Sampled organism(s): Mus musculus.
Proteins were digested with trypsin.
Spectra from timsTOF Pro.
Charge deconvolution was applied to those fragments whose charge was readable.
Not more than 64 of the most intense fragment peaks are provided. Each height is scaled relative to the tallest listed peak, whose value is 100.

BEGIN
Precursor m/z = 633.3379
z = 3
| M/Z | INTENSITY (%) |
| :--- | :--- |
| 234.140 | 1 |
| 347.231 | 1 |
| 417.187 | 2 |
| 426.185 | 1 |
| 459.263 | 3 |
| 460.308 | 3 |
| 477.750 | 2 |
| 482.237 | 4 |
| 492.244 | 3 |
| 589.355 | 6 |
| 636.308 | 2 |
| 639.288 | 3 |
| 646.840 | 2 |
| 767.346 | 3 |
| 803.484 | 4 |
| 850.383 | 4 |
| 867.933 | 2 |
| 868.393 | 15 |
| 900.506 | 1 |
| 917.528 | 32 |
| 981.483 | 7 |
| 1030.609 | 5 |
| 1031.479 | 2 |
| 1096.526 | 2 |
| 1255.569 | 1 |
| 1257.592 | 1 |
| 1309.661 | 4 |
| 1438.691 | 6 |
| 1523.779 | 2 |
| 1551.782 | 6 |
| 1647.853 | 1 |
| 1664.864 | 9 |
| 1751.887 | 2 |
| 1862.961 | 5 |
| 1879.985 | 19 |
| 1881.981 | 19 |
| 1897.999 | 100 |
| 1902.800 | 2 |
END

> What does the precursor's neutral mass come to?
Computed: 1896.992 Da. Method: (m/z − 1.00728) × 3.

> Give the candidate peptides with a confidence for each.
MQHLEQTLNK[hydroxyisobutyryl]ELISK
Reliability: high, 90%

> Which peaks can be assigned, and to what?
y2 234.140, y3 347.231, y4 460.308, y5 589.355, y6 803.484, y7 917.528, y7^2 459.263, y8 1030.609, b5 639.288, b6 767.346, b7 868.393, b8 981.483, b10 1309.661, b11 1438.691, b12 1551.782, b13 1664.864, b14 1751.887, y7-17 900.506, b4-18 492.244, b7-18 850.383, b7-17^2 426.185, b8-18^2 482.237, b13-17 1647.853, b14-17^2 867.933, a12 1523.779, prec 1897.999

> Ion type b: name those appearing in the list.
b5, b6, b7, b8, b10, b11, b12, b13 and b14.